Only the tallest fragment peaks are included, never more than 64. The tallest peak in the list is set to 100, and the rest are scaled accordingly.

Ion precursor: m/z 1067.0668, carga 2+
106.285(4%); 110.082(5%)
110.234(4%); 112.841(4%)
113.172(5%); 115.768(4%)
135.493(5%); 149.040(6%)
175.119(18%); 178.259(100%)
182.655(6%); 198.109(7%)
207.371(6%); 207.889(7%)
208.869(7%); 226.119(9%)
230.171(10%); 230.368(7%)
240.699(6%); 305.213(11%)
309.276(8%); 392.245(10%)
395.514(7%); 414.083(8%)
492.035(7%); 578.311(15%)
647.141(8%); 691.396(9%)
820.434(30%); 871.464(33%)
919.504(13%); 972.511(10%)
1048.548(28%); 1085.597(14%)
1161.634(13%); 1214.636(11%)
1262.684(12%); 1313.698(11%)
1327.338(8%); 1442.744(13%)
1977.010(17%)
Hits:
1. (+304.21)-SGELEVELTPQGTLAER [0.90]
Theoretical neutral mass: 2132.1286 Da
Matched intensity: 50%
Bond coverage: 9 of 16
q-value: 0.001
Protein: Succinyl-CoA:3-ketoacid coenzyme A transferase 1, mitochondrial (Oxct1, Q9D0K2)
Location: 128-144
Measured neutral mass: 2132.119 Da
Specificity: one end was not made by the enzyme
Residues the ladder does not order: G2-E3, P10-E16
Ions assigned: 175.12 is y1; 226.12 is internal-PQ; 305.21 is intact tag; 392.25 is b1; 578.31 is b3; 691.40 is b4; 820.43 is b5; 871.46 is y8; 919.50 is b6; 972.51 is y9; 1048.55 is b7; 1085.60 is y10; 1161.63 is b8; 1214.64 is y11; 1262.68 is b9; 1313.70 is y12; 1442.74 is y13

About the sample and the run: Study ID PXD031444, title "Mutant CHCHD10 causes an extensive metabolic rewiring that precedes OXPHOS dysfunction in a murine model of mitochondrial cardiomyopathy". Species sampled: Mus musculus. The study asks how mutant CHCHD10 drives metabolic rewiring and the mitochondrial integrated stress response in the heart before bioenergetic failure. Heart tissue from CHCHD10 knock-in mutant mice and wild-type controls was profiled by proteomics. The sample: material: heart. The protein sample was treated with trypsin for digestion. Data were collected with HCD fragmentation on Orbitrap Fusion Lumos.